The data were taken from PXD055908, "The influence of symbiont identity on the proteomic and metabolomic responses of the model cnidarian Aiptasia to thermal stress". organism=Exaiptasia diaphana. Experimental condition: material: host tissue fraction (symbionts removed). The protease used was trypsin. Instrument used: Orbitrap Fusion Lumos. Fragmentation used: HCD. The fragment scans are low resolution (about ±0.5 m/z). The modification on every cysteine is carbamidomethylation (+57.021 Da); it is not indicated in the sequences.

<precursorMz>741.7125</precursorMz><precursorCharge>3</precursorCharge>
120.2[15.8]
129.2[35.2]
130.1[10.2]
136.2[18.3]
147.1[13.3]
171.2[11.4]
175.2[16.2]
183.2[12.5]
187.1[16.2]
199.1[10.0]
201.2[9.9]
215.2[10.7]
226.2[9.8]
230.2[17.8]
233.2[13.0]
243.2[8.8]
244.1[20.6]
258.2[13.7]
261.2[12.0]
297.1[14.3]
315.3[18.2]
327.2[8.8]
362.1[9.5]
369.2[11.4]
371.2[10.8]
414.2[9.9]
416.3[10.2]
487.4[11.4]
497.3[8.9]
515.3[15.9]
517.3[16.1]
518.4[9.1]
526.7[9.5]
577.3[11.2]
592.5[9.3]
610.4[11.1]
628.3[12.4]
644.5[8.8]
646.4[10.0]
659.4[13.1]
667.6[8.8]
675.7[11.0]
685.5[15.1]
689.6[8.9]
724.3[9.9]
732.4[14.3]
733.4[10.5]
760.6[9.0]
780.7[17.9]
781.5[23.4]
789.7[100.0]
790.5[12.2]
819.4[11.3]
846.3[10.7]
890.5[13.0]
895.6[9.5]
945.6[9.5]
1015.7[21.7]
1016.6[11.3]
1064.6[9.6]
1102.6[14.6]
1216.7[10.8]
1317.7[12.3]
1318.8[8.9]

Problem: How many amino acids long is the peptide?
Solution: Residues: 21.

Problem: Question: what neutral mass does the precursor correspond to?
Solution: (m/z − 1.00728) × 3 = 2222.116 Da.

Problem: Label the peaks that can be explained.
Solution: 789.7 -> y14++ | 1015.7 -> y9 | 136.2 -> immonium Y | 315.3 -> b4-H2O | 175.2 -> y1 | 515.3 -> y4 | 1102.6 -> y10 | 659.4 -> y12++ | 628.3 -> b7-H2O | 1317.7 -> y12 | 1016.6 -> y9 isotope | 1216.7 -> y11 | 416.3 -> y3 | 646.4 -> b7 | 414.2 -> b5-H2O | 895.6 -> b18-H2O++ | 1318.8 -> y12 isotope | 497.3 -> y4-H2O | 644.5 -> y5

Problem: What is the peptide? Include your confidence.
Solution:
1) SGSTVTIPYTNSGANEEVIKR [firm]